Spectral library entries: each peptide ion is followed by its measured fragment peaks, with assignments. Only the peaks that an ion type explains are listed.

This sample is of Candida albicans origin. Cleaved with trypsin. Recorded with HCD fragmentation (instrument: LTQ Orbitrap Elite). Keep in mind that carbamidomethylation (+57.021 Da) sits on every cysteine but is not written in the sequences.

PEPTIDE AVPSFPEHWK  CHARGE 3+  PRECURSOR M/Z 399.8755
• [143.119]=100 a2
• [120.082]=64 imm. F
• [129.103]=36 y1-H2O
• [147.114]=34 y1
• [696.350]=33 y5
• [110.072]=29 imm. H
• [171.114]=23 b2
• [130.087]=20 y1-NH3
• [364.164]=16 int PEH
• [470.255]=15 y3
• [348.679]=14 y5²⁺
• [159.092]=13 imm. W
• [333.195]=12 y2
• [930.452]=11 y7
• [343.173]=9 y8³⁺
• [314.152]=7 int PSF-H2O
• [843.421]=6 y6
• [550.244]=5 int PEHW
• [332.163]=4 int PSF
• [599.295]=4 y4
• [102.056]=4 imm. E
Confidence: almost certain, 99%